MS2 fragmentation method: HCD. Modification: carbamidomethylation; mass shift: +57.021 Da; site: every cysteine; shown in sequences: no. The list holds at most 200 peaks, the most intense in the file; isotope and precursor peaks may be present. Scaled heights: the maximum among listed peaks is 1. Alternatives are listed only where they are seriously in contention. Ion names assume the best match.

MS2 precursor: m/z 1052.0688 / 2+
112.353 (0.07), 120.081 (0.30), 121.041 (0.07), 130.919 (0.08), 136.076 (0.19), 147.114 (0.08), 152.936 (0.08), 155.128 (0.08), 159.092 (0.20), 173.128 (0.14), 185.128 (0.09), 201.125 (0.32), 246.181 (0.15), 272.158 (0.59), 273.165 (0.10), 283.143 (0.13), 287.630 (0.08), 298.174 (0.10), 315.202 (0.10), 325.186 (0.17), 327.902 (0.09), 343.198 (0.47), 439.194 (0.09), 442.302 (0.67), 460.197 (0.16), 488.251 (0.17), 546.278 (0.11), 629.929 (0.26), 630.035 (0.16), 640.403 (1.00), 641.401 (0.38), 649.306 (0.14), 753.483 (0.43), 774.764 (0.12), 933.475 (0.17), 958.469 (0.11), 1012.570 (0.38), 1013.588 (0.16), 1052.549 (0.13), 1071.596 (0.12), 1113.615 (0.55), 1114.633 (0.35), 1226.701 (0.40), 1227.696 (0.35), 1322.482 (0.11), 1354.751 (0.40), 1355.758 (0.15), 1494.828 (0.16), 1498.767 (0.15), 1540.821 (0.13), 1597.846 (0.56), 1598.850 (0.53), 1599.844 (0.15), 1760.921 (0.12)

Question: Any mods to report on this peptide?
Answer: Modifications to report: none.

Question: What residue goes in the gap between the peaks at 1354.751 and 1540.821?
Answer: Gap: 186.070 | Match: tryptophan (W) | Residue mass: 186.079

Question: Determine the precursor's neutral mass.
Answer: Using (m/z − 1.00728) × 2, the mass is 2102.123 Da.

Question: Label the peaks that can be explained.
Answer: y1 at 147.11 | y2 at 246.18 | y4 at 442.30 | y6 at 640.40 | y7 at 753.48 | y9 at 1012.57 | y10 at 1113.62 | y11 at 1226.70 | y12 at 1354.75 | y13 at 1540.82 | y14 at 1597.85 | y15 at 1760.92 | b2 at 201.13 | b3 at 272.16 | b4 at 343.20 | b4-H2O at 325.19 | b5-H2O at 488.25 | a2 at 173.13 | a4 at 315.20 | int LA at 185.13 | int TPV at 298.17 | immonium Y at 136.08 | immonium W at 159.09 | b3 M+1 at 273.17 | y6 M+1 at 641.40 | y11 M+1 at 1227.70 | y12 M+1 at 1355.76 | y14 M+1 at 1598.85 | y14 M+2 at 1599.84

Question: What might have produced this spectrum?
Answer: SLAAYGWQLTCVLPTPVVK (99%)

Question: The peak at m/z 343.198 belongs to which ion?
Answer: mz=343.198; ion=b4; description=the first 4 residues (SLAA), charge 1+